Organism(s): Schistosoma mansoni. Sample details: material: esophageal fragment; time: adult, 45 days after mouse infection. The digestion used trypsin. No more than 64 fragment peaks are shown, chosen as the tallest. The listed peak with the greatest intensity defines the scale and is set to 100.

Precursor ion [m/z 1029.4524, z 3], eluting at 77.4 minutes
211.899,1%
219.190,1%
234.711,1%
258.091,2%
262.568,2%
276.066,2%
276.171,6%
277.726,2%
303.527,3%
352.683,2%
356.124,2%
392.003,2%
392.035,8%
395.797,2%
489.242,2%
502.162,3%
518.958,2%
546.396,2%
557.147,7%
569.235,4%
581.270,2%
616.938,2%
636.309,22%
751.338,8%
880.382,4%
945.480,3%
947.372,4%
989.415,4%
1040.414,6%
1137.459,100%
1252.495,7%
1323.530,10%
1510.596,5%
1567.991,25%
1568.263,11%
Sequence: FKEPPAFGAMC[Carbamidomethyl]DLLWADPC[Carbamidomethyl]EDFGQER
Chance of being right: 0.90
Competing matches: nothing close
PTMs: carbamidomethylation on C11 and carbamidomethylation on C19
Elemental formula: C137H196N34O42S3
Mass error: -1.8 ppm
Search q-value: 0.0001
Stretches of unproven order: F1-K2, E3-A9, M10-W15, G23-R26
Assigned peaks:
489.24,y4
636.31,y5
751.34,y6
880.38,y7
1040.41,y8
1137.46,y9
569.24,y9++
1252.50,y10
1323.53,y11
276.17,b2
945.48,b9
258.09,int(PC[Carbamidomethyl])
276.07,int(C[Carbamidomethyl]D)
502.16,int(DPC[Carbamidomethyl]E)